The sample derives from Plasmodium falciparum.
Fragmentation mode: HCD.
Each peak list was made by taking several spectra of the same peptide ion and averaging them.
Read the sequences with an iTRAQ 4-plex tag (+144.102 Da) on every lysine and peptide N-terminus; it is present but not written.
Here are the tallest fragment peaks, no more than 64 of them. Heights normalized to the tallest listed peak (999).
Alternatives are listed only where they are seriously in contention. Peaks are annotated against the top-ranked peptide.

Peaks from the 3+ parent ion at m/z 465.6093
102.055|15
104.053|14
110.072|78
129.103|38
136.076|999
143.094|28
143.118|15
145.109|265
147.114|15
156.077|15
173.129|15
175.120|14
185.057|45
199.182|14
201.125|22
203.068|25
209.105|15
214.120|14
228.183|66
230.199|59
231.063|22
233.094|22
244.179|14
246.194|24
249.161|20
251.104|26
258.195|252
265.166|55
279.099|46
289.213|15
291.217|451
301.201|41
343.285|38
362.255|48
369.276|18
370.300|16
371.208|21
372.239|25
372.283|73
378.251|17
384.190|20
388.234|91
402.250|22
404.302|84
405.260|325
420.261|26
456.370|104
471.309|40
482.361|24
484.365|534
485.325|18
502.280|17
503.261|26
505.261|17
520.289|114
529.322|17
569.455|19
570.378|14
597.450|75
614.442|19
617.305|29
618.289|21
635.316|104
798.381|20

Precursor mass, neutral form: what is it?
The value is 1393.806 Da, the product of (m/z − 1.00728) and 3.

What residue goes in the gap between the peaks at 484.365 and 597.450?
gap=113.085; residue=leucine or isoleucine (L/I); residue mass=113.084

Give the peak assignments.
y1 291.217 | y2 405.260 | y3 520.289 | y4 635.316 | y5 798.381 | b1 258.195 | b3 484.365 | b4 597.450 | y2-NH3 388.234 | y3-H2O 502.280 | y3-NH3 503.261 | y4-H2O 617.305 | y4-NH3 618.289 | a1 230.199 | a2 343.285 | a3 456.370 | a4 569.455 | int(DD-CO) 203.068 | int(DD) 231.063 | int(YD-CO) 251.104 | int(YD) 279.099 | immonium Y 136.076 | tag ion 145.109

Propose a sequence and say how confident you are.
- LILLYDDNK (0.99)

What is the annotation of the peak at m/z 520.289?
Identity of m/z 520.289: y3 - the last 3 residues (DNK), charge 1+.

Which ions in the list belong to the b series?
b1, b3 and b4.

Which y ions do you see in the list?
y1, y2, y3, y4 and y5.